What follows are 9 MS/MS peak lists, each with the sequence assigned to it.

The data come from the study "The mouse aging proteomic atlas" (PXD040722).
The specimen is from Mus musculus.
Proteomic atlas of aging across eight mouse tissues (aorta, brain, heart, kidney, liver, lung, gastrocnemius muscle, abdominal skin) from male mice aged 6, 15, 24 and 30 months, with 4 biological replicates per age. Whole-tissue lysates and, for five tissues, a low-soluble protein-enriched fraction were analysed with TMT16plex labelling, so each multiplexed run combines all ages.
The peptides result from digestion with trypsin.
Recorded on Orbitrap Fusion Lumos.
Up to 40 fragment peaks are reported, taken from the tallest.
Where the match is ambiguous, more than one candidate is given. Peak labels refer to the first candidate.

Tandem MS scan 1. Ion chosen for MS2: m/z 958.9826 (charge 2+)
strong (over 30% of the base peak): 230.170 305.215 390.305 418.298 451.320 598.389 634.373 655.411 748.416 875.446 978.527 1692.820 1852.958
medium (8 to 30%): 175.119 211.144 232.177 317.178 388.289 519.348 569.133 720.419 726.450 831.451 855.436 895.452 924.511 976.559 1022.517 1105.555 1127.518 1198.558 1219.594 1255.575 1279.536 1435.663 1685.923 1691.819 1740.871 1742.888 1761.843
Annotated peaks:
y1 +K[+304.2071]: 451.320
y2 +F: 598.389
y3 +G: 655.411
y4 +A: 726.450
y5 +C[+45.9877]: 875.446
y6 +F: 1022.517
b1 +[+304.2071]-I: 418.298
b2 +T: 519.348
b3 +D: 634.373
b4 +N: 748.416
b5 +M[+15.9949]: 895.452
y7-CH4SO: 1105.555
y8-CH4SO: 1219.594
y10-CH4SO: 1435.663
b5-CH4SO: 831.451
b6-CH4SO: 978.527
b7-CH4SO: 1127.518
b8-CH4SO: 1198.558
b9-CH4SO: 1255.575
a1: 390.305
a4: 720.419
tag ion: 305.215
Hits:
- [+304.2071]-ITDNM[+15.9949]FC[+45.9877]AGFK[+304.2071] (confidence 90%)

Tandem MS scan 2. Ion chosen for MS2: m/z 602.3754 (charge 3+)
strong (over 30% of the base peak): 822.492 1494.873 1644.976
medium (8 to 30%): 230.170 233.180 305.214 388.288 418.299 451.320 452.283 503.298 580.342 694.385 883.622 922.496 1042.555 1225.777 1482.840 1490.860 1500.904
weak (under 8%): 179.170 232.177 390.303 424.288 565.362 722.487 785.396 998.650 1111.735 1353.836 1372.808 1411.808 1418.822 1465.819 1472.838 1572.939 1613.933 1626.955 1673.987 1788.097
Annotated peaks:
y1 +K(tmtpro): 451.320
y2 +K(tmtpro): 883.622
y3 +D: 998.650
y4 +L: 1111.735
y5 +N: 1225.777
y6 +Q: 1353.836
b1 +(tmtpro)-F: 452.283
b2 +Q: 580.342
b3 +N: 694.385
b5 +LD: 922.496
a1: 424.288
tag ion: 305.214
Hits:
- (tmtpro)-FQNLDK(tmtpro)K(tmtpro) (confidence 99%)
Molecular formula: C64[13C]21H140N14[15N]6O21; Calculated mass: 1804.1029 Da; Mass error: +0.8 ppm; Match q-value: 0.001

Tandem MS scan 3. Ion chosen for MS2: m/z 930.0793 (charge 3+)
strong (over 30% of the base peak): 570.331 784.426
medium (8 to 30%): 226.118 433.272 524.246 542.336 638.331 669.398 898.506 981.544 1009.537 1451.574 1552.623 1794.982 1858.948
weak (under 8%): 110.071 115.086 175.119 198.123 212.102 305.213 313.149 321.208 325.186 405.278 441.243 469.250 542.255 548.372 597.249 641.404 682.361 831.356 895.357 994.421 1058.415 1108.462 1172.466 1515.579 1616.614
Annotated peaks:
y1 +R: 175.119
y4 +M[+15.9949]M[+15.9949]Q: 597.249
b1 +[+304.2071]-Q: 433.272
b2 +H: 570.331
b3 +V: 669.398
b4 +D: 784.426
b5++ +P: 441.243
b6 +Q: 1009.537
y7-CH4SO: 895.357
y8-CH4SO: 1058.415
y9-CH4SO: 1172.466
y13-CH4SO: 1515.579
y14-CH4SO: 1616.614
a1: 405.278
a2: 542.336
a3: 641.404
a6: 981.544
internal PQ-CO: 198.123
internal PQ: 226.118
internal PQV: 325.186
immonium H: 110.071
tag ion: 305.213
Hits:
- [+304.2071]-QHVDPQVTGGNDNYC[+45.9877]NVM[+15.9949]M[+15.9949]QR (confidence 90%)

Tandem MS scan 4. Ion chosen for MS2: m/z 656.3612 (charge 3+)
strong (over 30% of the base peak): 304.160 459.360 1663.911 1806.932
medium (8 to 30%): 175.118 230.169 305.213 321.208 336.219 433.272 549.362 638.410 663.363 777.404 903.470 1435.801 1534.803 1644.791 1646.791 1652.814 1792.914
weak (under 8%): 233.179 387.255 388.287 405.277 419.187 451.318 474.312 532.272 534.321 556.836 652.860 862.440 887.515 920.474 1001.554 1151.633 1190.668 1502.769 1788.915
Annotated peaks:
y1 +R: 175.118
y2 +E: 304.160
y3 +D: 419.187
y4 +L: 532.272
y7 +PK(tmtpro)E: 1190.668
y8++ +N: 652.860
y10 +TE: 1534.803
b1 +(tmtpro)-Q: 433.272
b2 +T: 534.321
b3 +E: 663.363
b4 +N: 777.404
b7 +PK(tmtpro)E: 1435.801
b9 +LD: 1663.911
a1: 405.277
internal PK(tmtpro)ELD: 887.515
tag ion: 305.213
Hits:
- (tmtpro)-QTENPK(tmtpro)ELDER (confidence 99%)
Molecular formula: C71[13C]14H141N19[15N]4O29; Calculated mass: 1966.0617 Da; Mass error: +0.1 ppm; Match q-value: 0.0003

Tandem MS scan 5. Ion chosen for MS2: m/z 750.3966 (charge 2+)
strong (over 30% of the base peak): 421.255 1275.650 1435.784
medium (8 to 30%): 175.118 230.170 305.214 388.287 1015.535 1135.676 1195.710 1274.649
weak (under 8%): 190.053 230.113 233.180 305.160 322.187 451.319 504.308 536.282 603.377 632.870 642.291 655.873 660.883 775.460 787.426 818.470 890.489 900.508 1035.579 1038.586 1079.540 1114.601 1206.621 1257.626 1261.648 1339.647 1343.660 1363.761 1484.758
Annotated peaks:
y1 +R: 175.118
y2 +F: 322.187
y3 +V: 421.255
y4 +D: 536.282
y7 +NK(tmtpro)L: 1195.710
y8++ +D: 655.873
b1 +(ac)-M(ox): 190.053
b6: 1079.540
y2-NH3: 305.160
b4-CH4SO: 787.426
b5-CH4SO: 900.508
b6-CH4SO: 1015.535
b7-CH4SO: 1114.601
internal DNK(tmtpro)L: 775.460
tag ion: 305.214
Hits:
- (ac)-M(ox)DNK(tmtpro)LDVFR (confidence 99%)
Molecular formula: C59[13C]7H107N15[15N]2O20S; Calculated mass: 1498.7775 Da; Mass error: +0.8 ppm; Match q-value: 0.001

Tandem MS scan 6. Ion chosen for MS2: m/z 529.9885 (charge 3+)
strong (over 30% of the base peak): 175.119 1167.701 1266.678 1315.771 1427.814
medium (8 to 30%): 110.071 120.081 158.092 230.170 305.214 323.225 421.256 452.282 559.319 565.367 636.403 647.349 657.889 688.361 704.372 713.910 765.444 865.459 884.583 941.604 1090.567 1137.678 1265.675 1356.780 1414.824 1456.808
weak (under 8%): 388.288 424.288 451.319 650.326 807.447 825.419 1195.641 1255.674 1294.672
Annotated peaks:
y1 +R: 175.119
y3 +FV: 421.256
y5 +PE: 647.349
y6 +G: 704.372
b1 +(tmtpro)-F: 452.282
b2 +K(tmtpro): 884.583
b3 +G: 941.604
b5 +PE: 1167.701
b6++ +F: 657.889
y1-NH3: 158.092
a1: 424.288
immonium F: 120.081
tag ion: 305.214
Hits:
- (tmtpro)-FK(tmtpro)GPEFVR (confidence 99%)
Molecular formula: C63[13C]14H120N14[15N]4O17; Calculated mass: 1586.9430 Da; Mass error: +0.4 ppm; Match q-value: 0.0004

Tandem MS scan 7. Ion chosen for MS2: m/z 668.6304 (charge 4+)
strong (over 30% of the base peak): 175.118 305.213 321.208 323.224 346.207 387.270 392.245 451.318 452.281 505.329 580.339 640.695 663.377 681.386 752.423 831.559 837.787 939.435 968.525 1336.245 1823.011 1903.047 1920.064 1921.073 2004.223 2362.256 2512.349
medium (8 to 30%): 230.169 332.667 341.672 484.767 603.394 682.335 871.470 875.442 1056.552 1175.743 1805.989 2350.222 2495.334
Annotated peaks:
y1 +R: 175.118
y3 +VL: 387.270
y13: 1823.011
y14 +P: 1920.064
y14+++: 640.695
b1 +(tmtpro)-F: 452.281
b2 +Q: 580.339
b3 +T: 681.386
b4 +A: 752.423
y9-NH3: 1056.552
y13-NH3: 1805.989
y14-NH3: 1903.047
b3-H2O: 663.377
p++: 1336.245
tag ion: 305.213
y14 isotope: 1921.073
Hits:
- (tmtpro)-FQTAPPGK(tmtpro)YPNGFRDVLR (confidence 90%)
Molecular formula: C111[13C]14H193N29[15N]4O31; Calculated mass: 2670.4891 Da; Mass error: +1.3 ppm; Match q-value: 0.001

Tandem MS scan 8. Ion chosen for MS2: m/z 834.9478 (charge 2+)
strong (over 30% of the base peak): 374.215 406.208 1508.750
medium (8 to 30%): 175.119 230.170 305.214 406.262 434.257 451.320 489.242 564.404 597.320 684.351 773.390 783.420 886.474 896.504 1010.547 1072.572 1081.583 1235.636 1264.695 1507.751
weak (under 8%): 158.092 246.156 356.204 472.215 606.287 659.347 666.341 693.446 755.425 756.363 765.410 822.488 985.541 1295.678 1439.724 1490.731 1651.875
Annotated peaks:
y1 +R: 175.119
y2 +A: 246.156
y3 +Q: 374.215
y4 +D: 489.242
y6 +AV: 659.347
y7 +N: 773.390
y8 +L: 886.474
y9 +V: 985.541
y10 +S: 1072.572
y11 +Y: 1235.636
b1 +(tmtpro)-E: 434.257
b2 +Y: 597.320
b3 +S: 684.351
b4 +V: 783.420
b5 +L: 896.504
b6 +N: 1010.547
b7 +A: 1081.583
b9 +VD: 1295.678
y1-NH3: 158.092
y3-H2O: 356.204
y4-NH3: 472.215
y7-NH3: 756.363
b3-H2O: 666.341
b4-H2O: 765.410
a1: 406.262
a4: 755.425
tag ion: 305.214
Hits:
- (tmtpro)-EYSVLNAVDQAR (confidence 99%)
Molecular formula: C66[13C]7H118N18[15N]2O24; Calculated mass: 1667.8803 Da; Mass error: +0.4 ppm; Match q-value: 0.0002

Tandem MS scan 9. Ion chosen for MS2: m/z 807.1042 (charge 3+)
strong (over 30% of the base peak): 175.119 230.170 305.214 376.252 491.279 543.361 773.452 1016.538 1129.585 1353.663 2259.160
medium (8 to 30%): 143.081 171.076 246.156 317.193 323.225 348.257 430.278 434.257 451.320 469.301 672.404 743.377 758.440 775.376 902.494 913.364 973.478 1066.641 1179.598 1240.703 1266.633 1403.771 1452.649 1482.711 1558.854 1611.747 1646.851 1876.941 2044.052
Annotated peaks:
y1 +R: 175.119
y2 +A: 246.156
y3 +A: 317.193
y4 +L: 430.278
y5 +L: 543.361
y6 +E: 672.404
y7 +T: 773.452
y8 +E: 902.494
y9 +N: 1016.538
y10 +Y: 1179.598
y11 +S: 1266.633
y12 +S: 1353.663
y13 +E: 1482.711
y14 +E: 1611.747
y15 +K(tmtpro): 2044.052
b1 +(tmtpro)-A: 376.252
b3++ +K(tmtpro)E: 469.301
b4 +E: 1066.641
b6 +SS: 1240.703
b7 +Y: 1403.771
b9 +NE: 1646.851
b11 +TE: 1876.941
a1: 348.257
internal AA: 143.081
tag ion: 305.214
Hits:
- (tmtpro)-AK(tmtpro)EESSYNETELLAAR (confidence 99%)
Molecular formula: C92[13C]14H173N23[15N]4O36; Calculated mass: 2418.2888 Da; Mass error: +0.8 ppm; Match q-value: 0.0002